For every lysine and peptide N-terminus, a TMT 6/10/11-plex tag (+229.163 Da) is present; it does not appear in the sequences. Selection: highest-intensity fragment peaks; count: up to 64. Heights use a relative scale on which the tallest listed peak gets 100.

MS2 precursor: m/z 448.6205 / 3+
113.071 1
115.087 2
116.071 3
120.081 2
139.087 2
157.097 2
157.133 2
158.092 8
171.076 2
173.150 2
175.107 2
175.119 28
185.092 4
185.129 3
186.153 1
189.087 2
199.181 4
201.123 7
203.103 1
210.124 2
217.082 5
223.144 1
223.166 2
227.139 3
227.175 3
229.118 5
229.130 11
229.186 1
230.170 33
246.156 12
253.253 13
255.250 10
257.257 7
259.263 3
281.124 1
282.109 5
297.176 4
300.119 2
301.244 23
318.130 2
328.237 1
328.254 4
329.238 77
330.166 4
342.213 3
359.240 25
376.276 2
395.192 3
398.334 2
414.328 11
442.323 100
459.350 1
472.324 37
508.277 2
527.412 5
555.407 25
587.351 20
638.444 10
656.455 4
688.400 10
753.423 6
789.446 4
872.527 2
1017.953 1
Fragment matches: 157.133 int. LA-CO; 158.092 y1-NH3; 175.107 int. TT-CO; 175.119 y1; 185.092 int. TT-H2O; 185.129 int. LA; 189.087 int. TD-CO; 199.181 int. LI-CO; 201.123 int. DL-CO; 203.103 int. TT; 217.082 int. TD; 227.175 int. LI; 229.118 int. DL; 229.130 y2-NH3; 230.170 tag ion; 246.156 y2; 300.119 int. TTD-H2O; 301.244 a1; 318.130 int. TTD; 329.238 b1; 330.166 int. TDL; 342.213 y3-NH3; 359.240 y3; 414.328 a2; 442.323 b2; 472.324 y4; 527.412 a3; 555.407 b3; 587.351 y5; 638.444 b4-H2O; 656.455 b4; 688.400 y6; 789.446 y7; 872.527 b6
Candidates:
1. VLITTDLLAR | 0.99
Modified residues: only the fixed ones
Monoisotopic mass: 1342.8387 Da
Error: +0.7 ppm
Explained intensity: 85%
Backbone bonds with an ion: 9 of 9
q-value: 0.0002
Precursor neutral mass: 1342.840 Da
Stretches of unproven order: none

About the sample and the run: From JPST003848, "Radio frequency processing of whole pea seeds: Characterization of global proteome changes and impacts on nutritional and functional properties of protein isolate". Sample source (organism): Lathyrus oleraceus subsp. oleraceus. Enzyme: trypsin. Spectrometer: Q Exactive.